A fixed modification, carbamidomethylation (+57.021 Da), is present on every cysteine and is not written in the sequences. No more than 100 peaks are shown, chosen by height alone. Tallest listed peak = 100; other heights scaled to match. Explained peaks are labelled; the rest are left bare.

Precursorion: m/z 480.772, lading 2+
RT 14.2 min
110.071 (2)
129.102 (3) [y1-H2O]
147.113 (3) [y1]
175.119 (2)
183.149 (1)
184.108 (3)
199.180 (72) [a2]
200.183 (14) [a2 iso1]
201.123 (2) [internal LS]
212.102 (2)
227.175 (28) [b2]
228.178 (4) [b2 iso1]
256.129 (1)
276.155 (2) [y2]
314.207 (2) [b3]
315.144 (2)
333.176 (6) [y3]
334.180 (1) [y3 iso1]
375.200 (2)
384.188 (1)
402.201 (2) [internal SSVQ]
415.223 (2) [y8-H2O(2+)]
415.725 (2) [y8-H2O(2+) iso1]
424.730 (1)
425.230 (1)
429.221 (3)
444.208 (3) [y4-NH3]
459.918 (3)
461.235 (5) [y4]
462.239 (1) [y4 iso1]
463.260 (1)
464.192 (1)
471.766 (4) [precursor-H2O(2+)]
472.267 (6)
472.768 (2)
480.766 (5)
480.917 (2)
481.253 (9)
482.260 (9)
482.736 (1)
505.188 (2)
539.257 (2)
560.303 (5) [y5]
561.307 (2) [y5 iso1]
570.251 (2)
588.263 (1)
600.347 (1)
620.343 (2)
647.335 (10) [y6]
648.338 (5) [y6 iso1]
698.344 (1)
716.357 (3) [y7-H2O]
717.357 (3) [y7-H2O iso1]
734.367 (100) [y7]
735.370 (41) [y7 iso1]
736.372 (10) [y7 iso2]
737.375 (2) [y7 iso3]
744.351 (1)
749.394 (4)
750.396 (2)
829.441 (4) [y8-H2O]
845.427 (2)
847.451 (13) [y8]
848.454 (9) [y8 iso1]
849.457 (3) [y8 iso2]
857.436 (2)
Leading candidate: LLSSVQGEK (near certain, 99%)
Calculated mass: 959.5288 Da; Explained intensity: 81%; Bond coverage: 8 of 8; Precursor neutral mass: 959.529 Da; Order taken from the database: none

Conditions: Experimental condition: material: biological traces on historical clothing; extract: SDS-PAGE single band, trypsin digest. The digesting enzyme was trypsin. The data come from Orbitrap Astral.